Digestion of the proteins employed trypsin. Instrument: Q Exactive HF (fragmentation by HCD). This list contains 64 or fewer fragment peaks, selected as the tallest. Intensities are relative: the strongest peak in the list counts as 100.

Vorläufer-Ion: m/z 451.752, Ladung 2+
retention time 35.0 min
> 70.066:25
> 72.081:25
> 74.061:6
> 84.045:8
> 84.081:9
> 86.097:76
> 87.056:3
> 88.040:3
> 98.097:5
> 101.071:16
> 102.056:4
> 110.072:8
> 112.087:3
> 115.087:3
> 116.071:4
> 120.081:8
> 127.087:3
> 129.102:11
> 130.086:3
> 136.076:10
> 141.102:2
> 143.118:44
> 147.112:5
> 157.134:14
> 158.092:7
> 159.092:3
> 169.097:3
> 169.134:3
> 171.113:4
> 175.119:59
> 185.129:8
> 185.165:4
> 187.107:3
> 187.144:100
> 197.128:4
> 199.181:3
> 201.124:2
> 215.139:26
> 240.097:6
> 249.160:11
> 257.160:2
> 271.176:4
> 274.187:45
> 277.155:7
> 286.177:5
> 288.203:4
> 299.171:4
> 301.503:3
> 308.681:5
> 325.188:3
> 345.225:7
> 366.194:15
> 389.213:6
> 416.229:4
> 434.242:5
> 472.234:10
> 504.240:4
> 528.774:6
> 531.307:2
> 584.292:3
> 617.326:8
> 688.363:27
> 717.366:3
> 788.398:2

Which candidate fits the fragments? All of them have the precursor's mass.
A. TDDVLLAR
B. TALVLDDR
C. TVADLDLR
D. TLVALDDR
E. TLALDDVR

E, TLALDDVR. For the b and y ions, the match counts are 1 for A, 3 for B, 3 for C, 3 for D and 8 for E.

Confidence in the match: 0.99
Labelled peaks: 175.119 (y1); 274.187 (y2); 389.213 (y3); 504.240 (y4); 617.326 (y5); 688.363 (y6); 215.139 (b2); 286.177 (b3); 158.092 (y1-NH3); 257.160 (y2-NH3); 197.128 (b2-H2O); 74.061 (a1); 187.144 (a2); 157.134 (int. LA-CO); 185.129 (int. LA); 72.081 (Imm-V); 86.097 (Imm-L/I); 88.040 (Imm-D); 112.087 (Imm-R-NH3)